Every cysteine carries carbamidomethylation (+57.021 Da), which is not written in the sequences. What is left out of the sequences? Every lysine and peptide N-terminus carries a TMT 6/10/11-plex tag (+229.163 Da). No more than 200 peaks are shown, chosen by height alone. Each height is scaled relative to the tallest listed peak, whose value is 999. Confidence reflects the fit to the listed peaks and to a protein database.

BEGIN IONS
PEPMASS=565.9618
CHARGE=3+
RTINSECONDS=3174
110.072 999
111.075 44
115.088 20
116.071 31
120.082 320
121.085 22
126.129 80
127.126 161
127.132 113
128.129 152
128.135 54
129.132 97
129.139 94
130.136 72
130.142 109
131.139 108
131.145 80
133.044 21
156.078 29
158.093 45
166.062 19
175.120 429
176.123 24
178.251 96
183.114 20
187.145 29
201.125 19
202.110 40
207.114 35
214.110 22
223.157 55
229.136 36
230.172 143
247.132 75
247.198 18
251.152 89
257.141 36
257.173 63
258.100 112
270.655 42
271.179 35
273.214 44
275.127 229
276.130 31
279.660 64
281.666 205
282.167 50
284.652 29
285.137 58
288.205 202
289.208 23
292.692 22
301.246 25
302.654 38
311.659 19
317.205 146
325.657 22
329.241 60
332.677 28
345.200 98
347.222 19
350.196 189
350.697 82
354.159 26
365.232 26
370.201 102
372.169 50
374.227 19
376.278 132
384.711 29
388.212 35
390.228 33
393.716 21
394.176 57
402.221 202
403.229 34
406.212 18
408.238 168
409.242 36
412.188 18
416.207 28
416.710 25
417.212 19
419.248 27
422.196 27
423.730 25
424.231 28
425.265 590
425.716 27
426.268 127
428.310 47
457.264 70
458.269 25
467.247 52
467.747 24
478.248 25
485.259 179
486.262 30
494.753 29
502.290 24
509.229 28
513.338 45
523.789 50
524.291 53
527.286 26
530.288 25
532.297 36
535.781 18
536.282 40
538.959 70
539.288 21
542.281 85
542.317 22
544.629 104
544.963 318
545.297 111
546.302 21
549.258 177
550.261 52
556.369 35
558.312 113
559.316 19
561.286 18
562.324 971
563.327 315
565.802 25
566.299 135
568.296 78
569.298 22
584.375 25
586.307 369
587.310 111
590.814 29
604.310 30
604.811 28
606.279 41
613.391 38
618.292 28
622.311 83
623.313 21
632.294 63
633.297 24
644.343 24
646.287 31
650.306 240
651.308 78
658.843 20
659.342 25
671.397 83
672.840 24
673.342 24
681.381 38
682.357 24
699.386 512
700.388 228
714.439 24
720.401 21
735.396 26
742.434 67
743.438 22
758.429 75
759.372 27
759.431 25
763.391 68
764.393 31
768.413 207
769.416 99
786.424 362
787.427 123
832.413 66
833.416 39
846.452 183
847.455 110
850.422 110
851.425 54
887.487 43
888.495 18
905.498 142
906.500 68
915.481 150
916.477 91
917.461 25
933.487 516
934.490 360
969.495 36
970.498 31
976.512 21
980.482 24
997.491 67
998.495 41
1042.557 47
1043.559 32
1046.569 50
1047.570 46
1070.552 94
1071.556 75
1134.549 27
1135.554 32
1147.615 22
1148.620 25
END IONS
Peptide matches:
  DGM[Oxidation]TLSFHHHLR [almost certain, 99%]
Chemical formula: C71[13C]4H115N22[15N]O20S | Cleavages seen: 11 of 11 | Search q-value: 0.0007 | Protein's organism: Desulfitobacterium hafniense | Precursor neutral mass: 1694.864 Da | Residues the ladder does not order: none
Labelled peaks: 175.12 y1, 288.21 y2, 425.27 y3, 562.32 y4, 281.67 y4²⁺, 699.39 y5, 350.20 y5²⁺, 846.45 y6, 423.73 y6²⁺, 933.49 y7, 467.25 y7²⁺, 1046.57 y8, 523.79 y8²⁺, 1147.62 y9, 345.20 b1, 402.22 b2, 549.26 b3, 650.31 b4, 763.39 b5, 850.42 b6, 997.49 b7, 1134.55 b8, 158.09 y1-NH3, 271.18 y2-NH3, 408.24 y3-NH3, 682.36 y5-NH3, 915.48 y7-H2O, 485.26 b3-CH4SO, 586.31 b4-CH4SO, 632.29 b4-H2O, 786.42 b6-CH4SO, 832.41 b6-H2O, 1070.55 b8-CH4SO, 317.21 a1, 374.23 a2, 622.31 a4, 735.40 a5, 969.50 a7, 544.63 precursor-CH4SO³⁺, 183.11 int LS-H2O, 201.13 int LS, 223.16 int HL-CO, 247.13 int HH-CO, 251.15 int HL, 257.14 int FH-CO, 275.13 int HH, 285.14 int FH, 354.16 int SFH-H2O, 372.17 int SFH, 388.21 int HHL, 412.19 int HHH, 422.20 int FHH, 509.23 int SFHH, 110.07 immonium H, 120.08 immonium F, 230.17 intact tag, 126.13 reporter ion, 127.13 reporter ion, 127.13 reporter ion, 128.13 reporter ion, 128.14 reporter ion, 129.13 reporter ion, 129.14 reporter ion, 130.14 reporter ion, 130.14 reporter ion, 131.14 reporter ion, 131.15 reporter ion, 111.08 immonium H M+1, 121.09 immonium F M+1, 176.12 y1 M+1, 276.13 int HH M+1, 282.17 y4²⁺ M+1, 289.21 y2 M+1, 350.70 y5²⁺ M+1, 409.24 y3-NH3 M+1, 426.27 y3 M+1, 467.75 y7²⁺ M+1, 486.26 b3-CH4SO M+1, 524.29 y8²⁺ M+1, 550.26 b3 M+1, 563.33 y4 M+1, 587.31 b4-CH4SO M+1, 623.31 a4 M+1, 633.30 b4-H2O M+1, 651.31 b4 M+1, 700.39 y5 M+1, 764.39 b5 M+1, 787.43 b6-CH4SO M+1, 833.42 b6-H2O M+1, 847.46 y6 M+1, 851.43 b6 M+1, 916.48 y7-H2O M+1, 934.49 y7 M+1, 970.50 a7 M+1, 998.50 b7 M+1, 1047.57 y8 M+1, 1071.56 b8-CH4SO M+1, 1135.55 b8 M+1, 1148.62 y9 M+1

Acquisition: The sample originates from Desulfitobacterium hafniense DCB-2. Sample details: strain: DCB-2; material: cells; extract: OFF-Gel peptide fraction; fraction: 10. Digestion: trypsin. Fragmentation by HCD; spectra measured on Orbitrap Fusion Lumos.